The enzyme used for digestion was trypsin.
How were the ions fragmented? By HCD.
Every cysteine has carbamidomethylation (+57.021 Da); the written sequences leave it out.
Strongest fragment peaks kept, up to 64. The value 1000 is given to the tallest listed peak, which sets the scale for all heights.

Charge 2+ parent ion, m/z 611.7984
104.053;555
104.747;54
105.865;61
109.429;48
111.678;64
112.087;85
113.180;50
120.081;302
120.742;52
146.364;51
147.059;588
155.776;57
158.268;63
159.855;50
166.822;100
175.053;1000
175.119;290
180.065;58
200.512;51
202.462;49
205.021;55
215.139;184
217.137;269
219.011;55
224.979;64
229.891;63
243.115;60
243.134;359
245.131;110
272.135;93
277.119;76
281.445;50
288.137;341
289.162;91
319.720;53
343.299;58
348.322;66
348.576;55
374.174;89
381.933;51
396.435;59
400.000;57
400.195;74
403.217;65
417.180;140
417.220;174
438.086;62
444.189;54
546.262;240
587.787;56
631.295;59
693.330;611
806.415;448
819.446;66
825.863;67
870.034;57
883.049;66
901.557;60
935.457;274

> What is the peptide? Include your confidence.
(carb)-MLELFEQNR
Match probability: 0.99

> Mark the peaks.
M immonium	104.053
R-NH3 immonium	112.087
F immonium	120.081
a1	147.059
b1	175.053
y1	175.119
internal LE-CO	215.139
internal LE	243.134
y2-NH3	272.135
internal FE	277.119
b2	288.137
y2	289.162
y3-NH3	400.195
b3	417.180
y3	417.220
y4	546.262
y5	693.330
y6	806.415
y7	935.457

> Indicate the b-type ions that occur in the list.
b1, b2 and b3.

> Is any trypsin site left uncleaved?
Zero.